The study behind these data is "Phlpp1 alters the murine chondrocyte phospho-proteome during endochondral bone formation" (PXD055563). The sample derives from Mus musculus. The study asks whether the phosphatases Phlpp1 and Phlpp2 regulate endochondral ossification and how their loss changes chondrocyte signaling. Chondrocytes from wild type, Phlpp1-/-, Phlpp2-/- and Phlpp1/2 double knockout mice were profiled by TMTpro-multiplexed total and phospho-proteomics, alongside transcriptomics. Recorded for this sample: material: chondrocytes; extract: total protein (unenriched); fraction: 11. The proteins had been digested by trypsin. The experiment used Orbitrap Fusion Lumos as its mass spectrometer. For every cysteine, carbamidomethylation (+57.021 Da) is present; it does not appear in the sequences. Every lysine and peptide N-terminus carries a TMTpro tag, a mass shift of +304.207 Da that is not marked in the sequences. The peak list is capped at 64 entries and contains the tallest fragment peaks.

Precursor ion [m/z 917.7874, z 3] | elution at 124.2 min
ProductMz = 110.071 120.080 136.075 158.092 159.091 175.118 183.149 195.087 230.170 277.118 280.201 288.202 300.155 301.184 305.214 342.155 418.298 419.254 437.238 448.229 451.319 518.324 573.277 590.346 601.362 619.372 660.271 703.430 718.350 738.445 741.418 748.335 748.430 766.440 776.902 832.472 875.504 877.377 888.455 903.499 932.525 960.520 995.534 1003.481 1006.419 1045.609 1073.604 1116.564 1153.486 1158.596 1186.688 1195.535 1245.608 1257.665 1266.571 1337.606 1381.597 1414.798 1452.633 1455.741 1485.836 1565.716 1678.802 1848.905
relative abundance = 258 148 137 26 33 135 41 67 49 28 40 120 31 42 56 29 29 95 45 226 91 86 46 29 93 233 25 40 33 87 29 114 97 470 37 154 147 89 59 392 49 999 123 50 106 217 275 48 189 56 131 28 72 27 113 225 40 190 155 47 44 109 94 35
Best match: DLGLEYYVIGESFETSAPWDR, good
PTMs: only the fixed ones; Share of listed intensity explained: 15%; Bonds covered: 10 of 20; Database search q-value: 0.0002; From protein: Alkyldihydroxyacetonephosphate synthase, peroxisomal (Agps, Q8C0I1); Protein's organism: Mus musculus; Observed mass: 2750.340 Da; Order not fixed by the main ion series: D1-G3, G10-E11, S12-A17, P18-D20
Ion assignments: 120.080 F immonium | 136.075 Y immonium | 158.092 y1-NH3 | 159.091 W immonium | 175.118 y1 | 305.214 intact tag | 573.277 y4 | 590.346 b3 | 703.430 b4 | 832.472 b5 | 995.534 b6 | 1158.596 b7 | 1195.535 y10 | 1257.665 b8 | 1381.597 y12
Likely also present: NVTFHGILLDALFEEANDSWR/3 at m/z 917.81, with 448.229 y3 | 518.324 b2 | 619.372 b3 | 748.335 y6 | 766.440 b4 | 877.377 y7 | 903.499 b5 | 960.520 b6 | 1006.419 y8 | 1073.604 b7 | 1153.486 y9 | 1186.688 b8 | 1266.571 y10 | 1337.606 y11 | 1414.798 b10 | 1452.633 y12 | 1485.836 b11 | 1565.716 y13 | 1678.802 y14 | 1848.905 y16